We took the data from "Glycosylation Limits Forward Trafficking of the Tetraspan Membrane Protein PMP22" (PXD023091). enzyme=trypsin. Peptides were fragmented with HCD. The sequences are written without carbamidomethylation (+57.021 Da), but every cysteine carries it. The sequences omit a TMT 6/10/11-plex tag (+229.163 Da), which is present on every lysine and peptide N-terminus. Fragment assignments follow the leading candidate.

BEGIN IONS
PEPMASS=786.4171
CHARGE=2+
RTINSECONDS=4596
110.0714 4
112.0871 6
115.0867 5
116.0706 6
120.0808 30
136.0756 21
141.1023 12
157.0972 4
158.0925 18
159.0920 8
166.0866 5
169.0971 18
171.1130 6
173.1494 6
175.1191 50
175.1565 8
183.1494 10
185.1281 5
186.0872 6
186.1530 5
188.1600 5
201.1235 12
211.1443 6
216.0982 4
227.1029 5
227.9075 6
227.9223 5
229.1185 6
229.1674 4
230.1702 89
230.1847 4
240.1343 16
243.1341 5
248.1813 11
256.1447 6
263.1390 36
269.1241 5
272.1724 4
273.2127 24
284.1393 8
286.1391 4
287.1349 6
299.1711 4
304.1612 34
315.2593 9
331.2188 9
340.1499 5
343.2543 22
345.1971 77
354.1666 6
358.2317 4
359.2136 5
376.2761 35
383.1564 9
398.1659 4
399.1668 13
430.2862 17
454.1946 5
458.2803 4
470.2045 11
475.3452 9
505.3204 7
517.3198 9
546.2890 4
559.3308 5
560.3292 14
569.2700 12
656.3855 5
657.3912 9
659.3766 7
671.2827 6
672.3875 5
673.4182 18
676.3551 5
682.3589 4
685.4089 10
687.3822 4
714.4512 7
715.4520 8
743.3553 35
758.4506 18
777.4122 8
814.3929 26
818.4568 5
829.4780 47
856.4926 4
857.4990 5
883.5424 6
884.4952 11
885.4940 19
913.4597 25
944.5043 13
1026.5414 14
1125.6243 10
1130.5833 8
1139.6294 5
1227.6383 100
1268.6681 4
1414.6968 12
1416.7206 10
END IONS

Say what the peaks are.
ion	m/z
y1	175.1191
y2	304.1612
y4	546.2890
y5	659.3766
y7	829.4780
y8	944.5043
y9	1130.5833
y10	1227.6383
b1	345.1971
b4	743.3553
b5	814.3929
b6	913.4597
b7	1026.5414
b8	1139.6294
b9	1268.6681
y1-17	158.0925
y2-17	287.1349
parent-18(2+)	777.4122
int DAV	286.1391
int PWD	399.1668
int PWDA	470.2045
int PWDAV	569.2700
int PWDAVL	682.3589
Imm-R-17	112.0871
Imm-W	159.0920
intact tag	230.1702

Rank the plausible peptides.
DPWDAVLLEER
Probability: 0.99